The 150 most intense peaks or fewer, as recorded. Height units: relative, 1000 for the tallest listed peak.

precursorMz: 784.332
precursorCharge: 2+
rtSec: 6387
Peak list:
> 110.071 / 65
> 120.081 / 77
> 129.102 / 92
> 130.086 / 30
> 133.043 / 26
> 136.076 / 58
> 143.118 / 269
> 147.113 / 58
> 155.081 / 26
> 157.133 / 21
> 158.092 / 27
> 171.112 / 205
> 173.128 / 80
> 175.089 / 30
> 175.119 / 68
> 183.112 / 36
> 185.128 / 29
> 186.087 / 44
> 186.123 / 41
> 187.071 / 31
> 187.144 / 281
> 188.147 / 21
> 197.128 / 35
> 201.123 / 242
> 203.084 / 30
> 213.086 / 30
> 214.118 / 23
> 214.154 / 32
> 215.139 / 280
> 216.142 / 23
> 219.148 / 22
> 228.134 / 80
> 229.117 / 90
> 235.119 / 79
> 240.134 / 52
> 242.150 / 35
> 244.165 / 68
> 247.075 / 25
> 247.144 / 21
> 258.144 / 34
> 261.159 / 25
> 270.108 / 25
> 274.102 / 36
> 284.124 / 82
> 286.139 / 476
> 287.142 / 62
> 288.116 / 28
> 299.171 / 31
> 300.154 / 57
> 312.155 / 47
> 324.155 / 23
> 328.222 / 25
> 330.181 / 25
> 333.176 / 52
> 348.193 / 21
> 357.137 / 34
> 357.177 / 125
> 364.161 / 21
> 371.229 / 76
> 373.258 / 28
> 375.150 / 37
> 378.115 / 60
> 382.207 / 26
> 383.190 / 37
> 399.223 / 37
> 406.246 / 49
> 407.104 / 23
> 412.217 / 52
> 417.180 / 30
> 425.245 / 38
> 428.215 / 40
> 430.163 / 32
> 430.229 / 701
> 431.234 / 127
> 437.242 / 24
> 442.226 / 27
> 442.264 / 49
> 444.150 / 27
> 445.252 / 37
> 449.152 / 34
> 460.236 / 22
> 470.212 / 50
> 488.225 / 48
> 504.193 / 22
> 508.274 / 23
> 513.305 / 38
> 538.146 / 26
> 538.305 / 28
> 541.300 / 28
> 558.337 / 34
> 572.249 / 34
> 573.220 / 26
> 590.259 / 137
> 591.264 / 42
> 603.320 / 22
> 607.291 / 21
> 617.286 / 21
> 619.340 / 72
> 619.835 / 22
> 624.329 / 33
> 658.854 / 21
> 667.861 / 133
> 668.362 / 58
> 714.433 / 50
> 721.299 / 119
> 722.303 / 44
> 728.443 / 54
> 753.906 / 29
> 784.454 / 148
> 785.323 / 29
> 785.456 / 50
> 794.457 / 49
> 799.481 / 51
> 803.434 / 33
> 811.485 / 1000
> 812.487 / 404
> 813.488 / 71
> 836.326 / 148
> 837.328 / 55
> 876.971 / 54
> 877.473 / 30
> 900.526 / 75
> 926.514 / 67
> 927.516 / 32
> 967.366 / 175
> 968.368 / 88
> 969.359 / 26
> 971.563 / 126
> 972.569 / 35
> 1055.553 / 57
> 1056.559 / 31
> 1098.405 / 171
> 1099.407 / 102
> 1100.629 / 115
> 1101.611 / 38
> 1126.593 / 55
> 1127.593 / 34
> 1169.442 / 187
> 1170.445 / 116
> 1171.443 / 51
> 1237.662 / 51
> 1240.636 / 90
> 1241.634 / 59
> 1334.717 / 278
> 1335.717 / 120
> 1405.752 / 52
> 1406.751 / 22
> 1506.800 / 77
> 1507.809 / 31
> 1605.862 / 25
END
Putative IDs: {"GLDIAMMDMC[+57.0215]PGEK": "99%"}
Calculated monoisotopic mass: 1566.6550 Da | Intensity explained: 36% | Cleavages seen: 11 of 13 | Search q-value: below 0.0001 | Source protein: Peptidyl-prolyl cis-trans isomerase FKBP7 (Fkbp7, O54998) | Residues: 91-104 | Taxon: Mus musculus | Measured neutral mass: 1566.649 Da
Assignments: y(1)-H2O 129.102, y(1)-NH3 130.086, immonium C(cam) 133.043, a(2) 143.118, y(1) 147.113, b(2) 171.112, a(3) 258.144, int. PGE 284.124, b(3) 286.139, b(3) isotope 287.142, int. DIA 300.154, y(3) 333.176, a(4) 371.229, int. MMD 378.115, b(4) 399.223, int. DMC[+57.0215] 407.104, y(4)-H2O 412.217, y(4) 430.229, y(4) isotope 431.234, int. AMMD 449.152, int. MDMC[+57.0215] 538.146, y(5)-H2O 572.249, y(5) 590.259, y(5) isotope 591.264, y(6) 721.299, y(6) isotope 722.303, y(7) 836.326, y(7) isotope 837.328, y(8) 967.366, y(8) isotope 968.368, y(9) 1098.405, y(9) isotope 1099.407, y(10) 1169.442, y(10) isotope 1170.445, y(10) 2nd isotope 1171.443
Another precursor seems to contribute: ISGETIFVTAPHEATAGIIGVNR (3+, m/z 785.09): y(1) 175.119, b(2) 201.123, y(4) 445.252, y(5) 558.337, y(7) 728.443, y(8) 799.481, y(9) 900.526, y(10) 971.563, y(12) 1237.662, y(13) 1334.717, y(14) 1405.752, y(15) 1506.800, y(16) 1605.862

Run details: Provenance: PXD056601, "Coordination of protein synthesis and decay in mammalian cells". Sample origin: Mus musculus. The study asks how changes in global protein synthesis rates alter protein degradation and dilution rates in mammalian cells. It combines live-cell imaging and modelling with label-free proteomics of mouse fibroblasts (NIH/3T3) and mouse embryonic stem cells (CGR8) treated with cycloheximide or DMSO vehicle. Digested with trypsin. Spectra were acquired by HCD fragmentation; the instrument was Orbitrap Exploris 480.